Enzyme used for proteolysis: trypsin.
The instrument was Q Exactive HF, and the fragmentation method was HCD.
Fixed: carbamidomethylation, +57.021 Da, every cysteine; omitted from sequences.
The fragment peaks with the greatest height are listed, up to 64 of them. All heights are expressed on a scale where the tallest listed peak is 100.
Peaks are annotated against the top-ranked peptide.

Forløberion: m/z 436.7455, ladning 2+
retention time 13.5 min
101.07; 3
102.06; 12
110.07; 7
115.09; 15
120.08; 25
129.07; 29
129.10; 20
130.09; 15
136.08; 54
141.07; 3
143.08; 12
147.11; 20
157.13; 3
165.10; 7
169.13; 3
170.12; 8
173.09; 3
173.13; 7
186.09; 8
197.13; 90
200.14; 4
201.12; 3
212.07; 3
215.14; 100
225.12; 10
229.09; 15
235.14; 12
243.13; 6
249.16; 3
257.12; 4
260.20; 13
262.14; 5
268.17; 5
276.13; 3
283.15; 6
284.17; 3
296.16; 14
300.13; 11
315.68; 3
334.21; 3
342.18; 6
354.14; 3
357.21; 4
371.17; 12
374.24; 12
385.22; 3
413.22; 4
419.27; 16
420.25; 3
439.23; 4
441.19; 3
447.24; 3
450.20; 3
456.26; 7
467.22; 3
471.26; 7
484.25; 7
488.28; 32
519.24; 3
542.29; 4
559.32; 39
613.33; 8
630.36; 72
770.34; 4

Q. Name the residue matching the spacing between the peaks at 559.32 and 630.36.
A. For a gap of 71.04, the match is alanine (A), with residue mass 71.04.

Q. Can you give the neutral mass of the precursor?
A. Take the m/z, subtract 1.00728, multiply what remains by 2, and you get 871.476 Da.

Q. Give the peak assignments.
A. a1 102.06, internal-AA-28 115.09, y1-18 129.10, y1-17 130.09, internal-AA 143.08, y1 147.11, internal-AN 186.09, a2 215.14, b2-18 225.12, internal-NN 229.09, b2 243.13, internal-AAN 257.12, y2 260.20, b3-18 296.16, internal-ANN 300.13, y6^2 315.68, internal-NNL 342.18, y3-17 357.21, internal-AANN 371.17, y3 374.24, internal-ANNL 413.22, y4-17 471.26, y4 488.28, y5-17 542.29, y5 559.32, y6-17 613.33, y6 630.36

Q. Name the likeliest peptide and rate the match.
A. EIAANNLK (prob. 99%)

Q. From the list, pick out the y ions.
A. y1, y2, y3, y4, y5 and y6.